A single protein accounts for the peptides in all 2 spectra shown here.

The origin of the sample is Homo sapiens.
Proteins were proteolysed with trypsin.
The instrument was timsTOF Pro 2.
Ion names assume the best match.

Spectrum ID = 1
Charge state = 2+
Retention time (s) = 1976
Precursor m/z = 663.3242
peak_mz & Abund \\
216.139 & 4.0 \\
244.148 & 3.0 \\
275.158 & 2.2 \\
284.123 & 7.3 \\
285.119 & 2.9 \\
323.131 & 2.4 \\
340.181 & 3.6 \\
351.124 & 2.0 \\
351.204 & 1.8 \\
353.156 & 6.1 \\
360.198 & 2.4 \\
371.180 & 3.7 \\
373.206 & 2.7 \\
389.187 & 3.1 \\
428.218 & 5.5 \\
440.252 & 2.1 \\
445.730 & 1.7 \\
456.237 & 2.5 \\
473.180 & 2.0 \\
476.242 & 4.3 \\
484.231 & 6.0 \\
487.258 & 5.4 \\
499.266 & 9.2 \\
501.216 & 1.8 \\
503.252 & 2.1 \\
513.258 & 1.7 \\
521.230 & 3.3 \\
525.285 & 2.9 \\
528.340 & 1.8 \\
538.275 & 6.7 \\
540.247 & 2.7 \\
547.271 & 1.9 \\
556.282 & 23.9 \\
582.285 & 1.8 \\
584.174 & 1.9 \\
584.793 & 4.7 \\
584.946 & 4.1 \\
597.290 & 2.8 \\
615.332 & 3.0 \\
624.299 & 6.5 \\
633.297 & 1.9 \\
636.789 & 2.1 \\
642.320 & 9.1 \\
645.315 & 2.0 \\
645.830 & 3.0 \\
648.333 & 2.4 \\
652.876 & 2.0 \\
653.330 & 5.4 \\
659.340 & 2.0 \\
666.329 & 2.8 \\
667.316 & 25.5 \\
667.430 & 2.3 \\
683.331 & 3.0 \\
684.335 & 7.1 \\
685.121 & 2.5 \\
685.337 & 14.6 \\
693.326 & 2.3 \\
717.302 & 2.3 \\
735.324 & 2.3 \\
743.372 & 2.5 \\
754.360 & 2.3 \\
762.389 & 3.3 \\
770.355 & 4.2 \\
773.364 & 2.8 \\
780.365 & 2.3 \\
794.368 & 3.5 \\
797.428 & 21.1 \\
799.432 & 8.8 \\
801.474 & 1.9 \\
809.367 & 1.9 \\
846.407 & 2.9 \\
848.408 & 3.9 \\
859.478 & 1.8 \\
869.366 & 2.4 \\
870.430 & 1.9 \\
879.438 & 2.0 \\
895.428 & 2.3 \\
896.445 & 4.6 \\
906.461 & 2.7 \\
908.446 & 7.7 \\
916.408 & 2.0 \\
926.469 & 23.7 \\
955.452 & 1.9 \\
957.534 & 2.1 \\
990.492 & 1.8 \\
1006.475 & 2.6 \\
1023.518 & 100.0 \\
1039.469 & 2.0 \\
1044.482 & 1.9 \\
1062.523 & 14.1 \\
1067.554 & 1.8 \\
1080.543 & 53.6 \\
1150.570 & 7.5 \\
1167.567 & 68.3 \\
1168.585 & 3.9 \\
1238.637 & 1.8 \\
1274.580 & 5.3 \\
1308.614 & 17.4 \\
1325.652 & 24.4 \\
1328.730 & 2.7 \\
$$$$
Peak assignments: 284.123 int GPE; 285.119 b4-H2O; 353.156 int AGHS; 428.218 y4; 499.266 y5; 503.252 y10-H2O++; 538.275 y6-H2O; 556.282 y6; 624.299 b7-H2O; 642.320 b7; 666.329 y7-H2O; 667.316 y7-NH3; 684.335 y7; 770.355 b8; 797.428 y8; 809.367 b9-H2O; 908.446 y9-H2O; 926.469 y9; 955.452 b11; 1023.518 y10; 1062.523 y11-H2O; 1080.543 y11; 1150.570 y12-NH3; 1167.567 y12; 1238.637 y13; 1325.652 precursor
Proposed peptides:
1. SASGPELQGAGHSK | 0.99

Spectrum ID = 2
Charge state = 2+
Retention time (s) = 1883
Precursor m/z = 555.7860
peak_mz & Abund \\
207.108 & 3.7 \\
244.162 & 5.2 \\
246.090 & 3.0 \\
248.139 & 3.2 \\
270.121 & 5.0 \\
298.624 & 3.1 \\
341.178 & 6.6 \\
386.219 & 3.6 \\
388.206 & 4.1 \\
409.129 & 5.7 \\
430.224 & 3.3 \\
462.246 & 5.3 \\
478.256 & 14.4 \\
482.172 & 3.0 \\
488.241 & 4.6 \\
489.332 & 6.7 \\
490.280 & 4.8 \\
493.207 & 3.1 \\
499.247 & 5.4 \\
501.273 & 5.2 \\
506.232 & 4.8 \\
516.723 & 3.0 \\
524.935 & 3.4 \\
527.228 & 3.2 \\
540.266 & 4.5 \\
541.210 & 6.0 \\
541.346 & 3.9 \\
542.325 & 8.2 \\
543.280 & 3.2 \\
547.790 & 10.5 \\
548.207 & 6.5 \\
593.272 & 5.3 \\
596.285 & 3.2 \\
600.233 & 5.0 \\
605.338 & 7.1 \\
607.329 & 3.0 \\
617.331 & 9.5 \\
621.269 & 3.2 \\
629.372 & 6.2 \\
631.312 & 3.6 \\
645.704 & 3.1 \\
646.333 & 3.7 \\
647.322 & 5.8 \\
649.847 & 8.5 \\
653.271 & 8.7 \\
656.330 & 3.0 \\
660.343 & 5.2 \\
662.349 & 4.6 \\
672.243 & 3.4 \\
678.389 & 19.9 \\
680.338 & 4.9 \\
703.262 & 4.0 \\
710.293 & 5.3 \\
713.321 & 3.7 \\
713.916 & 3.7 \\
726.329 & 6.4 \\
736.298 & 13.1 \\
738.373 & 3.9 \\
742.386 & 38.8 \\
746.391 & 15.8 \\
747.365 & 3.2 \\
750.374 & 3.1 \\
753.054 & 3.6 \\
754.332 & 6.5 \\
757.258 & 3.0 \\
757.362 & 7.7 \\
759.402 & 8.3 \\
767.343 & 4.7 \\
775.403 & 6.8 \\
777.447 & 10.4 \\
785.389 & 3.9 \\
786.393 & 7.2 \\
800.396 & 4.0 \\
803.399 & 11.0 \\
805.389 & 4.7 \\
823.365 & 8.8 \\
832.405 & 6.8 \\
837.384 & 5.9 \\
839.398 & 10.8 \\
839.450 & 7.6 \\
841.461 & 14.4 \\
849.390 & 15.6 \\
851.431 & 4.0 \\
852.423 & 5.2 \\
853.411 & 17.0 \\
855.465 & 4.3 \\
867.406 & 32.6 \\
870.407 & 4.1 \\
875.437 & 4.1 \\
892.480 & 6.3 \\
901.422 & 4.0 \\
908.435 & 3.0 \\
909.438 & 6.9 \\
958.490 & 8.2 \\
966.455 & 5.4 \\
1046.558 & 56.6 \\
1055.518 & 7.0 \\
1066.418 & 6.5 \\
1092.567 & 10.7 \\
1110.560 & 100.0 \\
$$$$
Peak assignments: 244.162 y2; 506.232 b5; 605.338 y5; 653.271 b6; 678.389 y6-CH4SO; 726.329 a7; 736.298 b7-H2O; 742.386 y6; 754.332 b7; 841.461 y7; 849.390 b8-H2O; 867.406 b8; 1110.560 precursor
Proposed peptides:
1. GPDVHM[Oxidation]TLPK | 0.99

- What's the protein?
  Neuroblast differentiation-associated protein AHNAK (AHNAK, Q09666).